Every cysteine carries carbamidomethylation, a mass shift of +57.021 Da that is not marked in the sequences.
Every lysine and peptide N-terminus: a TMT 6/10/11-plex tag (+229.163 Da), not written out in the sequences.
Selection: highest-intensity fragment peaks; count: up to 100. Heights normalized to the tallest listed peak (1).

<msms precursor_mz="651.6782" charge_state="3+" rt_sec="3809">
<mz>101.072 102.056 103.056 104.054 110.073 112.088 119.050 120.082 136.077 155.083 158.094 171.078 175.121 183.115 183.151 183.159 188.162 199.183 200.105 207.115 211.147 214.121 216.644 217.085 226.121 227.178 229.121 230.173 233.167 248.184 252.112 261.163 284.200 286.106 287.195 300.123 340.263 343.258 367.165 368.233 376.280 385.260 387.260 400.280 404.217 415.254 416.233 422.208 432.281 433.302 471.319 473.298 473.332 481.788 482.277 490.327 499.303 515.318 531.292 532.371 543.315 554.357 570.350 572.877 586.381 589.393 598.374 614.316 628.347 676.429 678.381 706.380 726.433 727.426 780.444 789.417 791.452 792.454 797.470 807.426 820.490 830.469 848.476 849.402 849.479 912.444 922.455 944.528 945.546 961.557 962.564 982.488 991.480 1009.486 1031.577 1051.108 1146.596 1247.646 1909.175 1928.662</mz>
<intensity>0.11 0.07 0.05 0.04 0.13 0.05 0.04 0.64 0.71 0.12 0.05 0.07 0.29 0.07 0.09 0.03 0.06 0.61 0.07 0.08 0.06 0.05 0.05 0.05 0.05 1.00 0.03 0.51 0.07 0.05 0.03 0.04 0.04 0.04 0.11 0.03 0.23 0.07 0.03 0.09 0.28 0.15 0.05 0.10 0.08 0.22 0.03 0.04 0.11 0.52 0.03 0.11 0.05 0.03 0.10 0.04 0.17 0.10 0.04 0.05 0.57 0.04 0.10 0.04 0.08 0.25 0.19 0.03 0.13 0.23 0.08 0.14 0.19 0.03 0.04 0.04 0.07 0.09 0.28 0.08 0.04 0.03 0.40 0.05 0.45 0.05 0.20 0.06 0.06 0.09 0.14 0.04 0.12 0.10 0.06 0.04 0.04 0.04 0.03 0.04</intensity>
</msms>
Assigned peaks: y1 +R = 175.12, y3 +PL = 385.26, y4 +N = 499.30, y5 +V = 598.37, y6 +Q = 726.43, y7 +A = 797.47, y9 +SF = 1031.58, y10 +D = 1146.60, y11 +T = 1247.65, b1 +G = 287.20, b2 +Q = 415.25, b3 +Q = 543.32, b4 +Y = 706.38, b5 +T = 807.43, b6 +D = 922.46, b7 +S = 1009.49, y1-NH3 = 158.09, y3-NH3 = 368.23, y4-NH3 = 482.28, y7-NH3 = 780.44, b5-H2O = 789.42, b7-H2O = 991.48, a2 = 387.26, a3 = 515.32, a4 = 678.38, imm. Q = 101.07, imm. R-NH3 = 112.09, imm. F = 120.08, imm. Y = 136.08, cleaved tag = 230.17
Possible identities:
  GQQYTDSFAQVNPLR, 0.99
Formula: C83[13C]4H134N23[15N]O27
Mass error: +8.8 ppm
Share of listed intensity explained: 42%
Cleavages seen: 13 of 14
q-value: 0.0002

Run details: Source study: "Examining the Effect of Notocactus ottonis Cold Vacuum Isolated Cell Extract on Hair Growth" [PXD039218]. The sample: organism: Mus musculus; material: skin; treatment: vehicle (propylene glycol, ethanol, water); time: 1 week; fraction: 4. Digestion of the proteins employed trypsin. Acquisition details: instrument Q Exactive, fragmentation HCD.